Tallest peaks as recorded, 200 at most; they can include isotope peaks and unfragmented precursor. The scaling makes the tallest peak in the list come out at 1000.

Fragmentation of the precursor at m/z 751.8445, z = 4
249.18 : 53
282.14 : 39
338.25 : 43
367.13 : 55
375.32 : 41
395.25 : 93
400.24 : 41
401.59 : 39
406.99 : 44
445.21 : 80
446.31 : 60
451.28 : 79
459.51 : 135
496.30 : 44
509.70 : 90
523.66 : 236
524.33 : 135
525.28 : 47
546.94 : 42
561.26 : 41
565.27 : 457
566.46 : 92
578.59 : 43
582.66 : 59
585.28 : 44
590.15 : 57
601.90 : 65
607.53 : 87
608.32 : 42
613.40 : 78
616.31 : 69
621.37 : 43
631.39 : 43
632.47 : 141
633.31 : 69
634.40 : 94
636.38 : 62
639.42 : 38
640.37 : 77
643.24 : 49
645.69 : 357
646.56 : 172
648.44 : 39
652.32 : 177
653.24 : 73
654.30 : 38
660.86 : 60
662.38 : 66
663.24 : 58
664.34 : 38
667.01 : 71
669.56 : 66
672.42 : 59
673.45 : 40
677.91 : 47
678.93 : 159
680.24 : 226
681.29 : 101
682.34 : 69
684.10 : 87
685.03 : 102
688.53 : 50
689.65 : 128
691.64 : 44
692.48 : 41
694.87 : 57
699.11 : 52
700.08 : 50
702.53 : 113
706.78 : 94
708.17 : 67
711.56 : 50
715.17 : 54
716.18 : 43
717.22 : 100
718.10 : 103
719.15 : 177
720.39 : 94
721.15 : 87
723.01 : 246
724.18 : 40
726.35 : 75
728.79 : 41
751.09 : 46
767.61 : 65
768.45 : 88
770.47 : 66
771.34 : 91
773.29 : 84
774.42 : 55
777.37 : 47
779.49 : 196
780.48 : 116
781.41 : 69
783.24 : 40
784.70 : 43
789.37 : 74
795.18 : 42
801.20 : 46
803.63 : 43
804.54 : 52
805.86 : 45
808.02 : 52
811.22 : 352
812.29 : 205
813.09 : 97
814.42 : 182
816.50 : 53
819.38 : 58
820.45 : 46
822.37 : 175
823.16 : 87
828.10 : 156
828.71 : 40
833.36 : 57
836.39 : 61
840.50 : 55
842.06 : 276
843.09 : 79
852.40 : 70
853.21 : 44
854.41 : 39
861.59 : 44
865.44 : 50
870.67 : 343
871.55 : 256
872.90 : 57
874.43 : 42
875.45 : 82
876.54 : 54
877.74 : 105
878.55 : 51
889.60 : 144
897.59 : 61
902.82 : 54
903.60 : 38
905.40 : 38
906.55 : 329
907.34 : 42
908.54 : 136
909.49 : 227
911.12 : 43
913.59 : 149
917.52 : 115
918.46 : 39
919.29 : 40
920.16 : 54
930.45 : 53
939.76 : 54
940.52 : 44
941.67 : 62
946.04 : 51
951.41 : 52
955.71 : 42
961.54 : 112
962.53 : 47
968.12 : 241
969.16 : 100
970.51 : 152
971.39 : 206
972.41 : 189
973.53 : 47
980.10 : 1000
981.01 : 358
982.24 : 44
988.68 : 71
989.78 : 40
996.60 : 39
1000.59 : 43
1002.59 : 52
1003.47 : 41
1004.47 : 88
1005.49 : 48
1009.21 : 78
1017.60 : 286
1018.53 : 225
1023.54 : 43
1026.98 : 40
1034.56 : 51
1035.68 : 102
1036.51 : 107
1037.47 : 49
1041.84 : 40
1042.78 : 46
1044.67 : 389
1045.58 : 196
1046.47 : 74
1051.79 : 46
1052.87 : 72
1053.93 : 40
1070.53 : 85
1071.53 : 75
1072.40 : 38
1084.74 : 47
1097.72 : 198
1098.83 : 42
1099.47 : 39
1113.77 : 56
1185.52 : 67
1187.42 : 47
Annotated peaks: 451.28 is y(3), 565.27 is y(4), 680.24 is y(5), 811.22 is y(6), 971.39 is y(7), 1070.53 is y(8), 1185.52 is y(9), 842.06 is y(13)++, 906.55 is y(14)++, 980.10 is y(15)++, 1044.67 is y(16)++, 870.67 is y(20)+++, 282.14 is b(3), 395.25 is b(4), 652.32 is b(6), 917.52 is b(8), 459.51 is b(8)++, 968.12 is b(16)++, 645.69 is b(16)+++, 1017.60 is b(17)++, 1097.72 is b(18)++, 566.46 is y(4) 13C, 653.24 is b(6) 13C, 681.29 is y(5) 13C, 812.29 is y(6) 13C, 918.46 is b(8) 13C
Suggested sequence: (pyro)-QAVLKEQHEFEERPDDVC(cam)MDNLYR 0.99
Mods: cyclisation to pyroglutamate on the N-terminus and carbamidomethylation on C18 | Theoretical neutral mass: 3003.3491 Da | Share of listed intensity explained: 31% | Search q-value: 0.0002 | From protein: Mitochondrial processing peptidase (TCDM_08441, V5BGV2) | Protein positions: 34-57 | Species: Trypanosoma cruzi

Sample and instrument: Material from Trypanosoma cruzi Dm28c was analysed. Recorded for this sample: strain: Dm28c; genotype: wild type. The protease used was trypsin. The instrument in this experiment was LTQ Orbitrap XL ETD. Low-resolution MS/MS; allow 0.5 m/z on fragment masses.